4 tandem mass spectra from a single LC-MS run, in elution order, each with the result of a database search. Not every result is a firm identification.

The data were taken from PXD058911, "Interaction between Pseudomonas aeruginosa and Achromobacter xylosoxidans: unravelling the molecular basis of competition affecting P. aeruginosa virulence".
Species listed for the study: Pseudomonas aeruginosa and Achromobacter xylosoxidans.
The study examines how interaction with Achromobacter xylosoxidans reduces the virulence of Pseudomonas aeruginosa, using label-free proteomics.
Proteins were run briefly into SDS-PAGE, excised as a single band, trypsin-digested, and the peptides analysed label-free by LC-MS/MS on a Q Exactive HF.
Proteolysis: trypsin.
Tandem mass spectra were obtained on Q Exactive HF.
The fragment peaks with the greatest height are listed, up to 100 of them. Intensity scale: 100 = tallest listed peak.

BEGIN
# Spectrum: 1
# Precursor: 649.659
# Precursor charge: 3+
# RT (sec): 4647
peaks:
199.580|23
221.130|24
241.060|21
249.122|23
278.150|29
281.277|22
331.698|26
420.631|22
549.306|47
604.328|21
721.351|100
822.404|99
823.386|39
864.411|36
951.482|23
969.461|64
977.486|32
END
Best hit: DKFESVSALFTGDTGLMK selected as M+1 (confidence 90%)
Monoisotopic mass: 1944.9503 Da
Identified fragments:
249.122	internal FT
278.150	y2
549.306	y5
721.351	y7
822.404	y8
864.411	b8
969.461	y9
977.486	b9

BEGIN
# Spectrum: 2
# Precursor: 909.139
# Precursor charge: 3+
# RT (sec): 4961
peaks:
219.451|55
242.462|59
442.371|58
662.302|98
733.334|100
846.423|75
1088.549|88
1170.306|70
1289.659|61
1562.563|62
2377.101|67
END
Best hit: KIAVYDLGGGTFDVSIIEIADVDGEK selected as M+1 (confidence 60%); something else (confidence 40%)
Identified fragments:
662.302	y6
733.334	y7
846.423	y8
1088.549	y10
1289.659	b25 2+

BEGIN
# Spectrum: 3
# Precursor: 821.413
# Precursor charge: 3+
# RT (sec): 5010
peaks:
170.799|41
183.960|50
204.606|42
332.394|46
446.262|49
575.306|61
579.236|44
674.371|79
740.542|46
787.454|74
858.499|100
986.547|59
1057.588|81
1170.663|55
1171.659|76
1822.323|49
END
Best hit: TSDNAGDGTTTATVLAQAIVQ[+0.9840]EGLK (confidence 90%)
Monoisotopic mass: 2461.2184 Da
Identified fragments:
446.262	y4
575.306	y5
674.371	y6
787.454	y7
858.499	y8
986.547	y9
1057.588	y10
1170.663	y11
1171.659	y11 M+1

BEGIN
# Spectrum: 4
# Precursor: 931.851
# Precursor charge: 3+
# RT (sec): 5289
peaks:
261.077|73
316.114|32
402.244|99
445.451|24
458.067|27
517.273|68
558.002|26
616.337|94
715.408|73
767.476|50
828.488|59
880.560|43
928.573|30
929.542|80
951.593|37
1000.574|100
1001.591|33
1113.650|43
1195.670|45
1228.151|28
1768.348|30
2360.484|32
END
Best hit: SSRPLLIIAEDVEGEALATLVVN[+0.9840]NIR (confidence 80%); SSRPLLIIAEDVEGEALATLVVNN[+0.9840]IR (confidence 10%)
The fragments leave the site open.
Identified fragments, taking the likeliest candidate:
316.114	internal AED
402.244	y3
517.273	y4
616.337	y5
715.408	y6
767.476	b7
828.488	y7
880.560	b8
929.542	y8
951.593	b9
1000.574	y9
1113.650	y10
1195.670	b11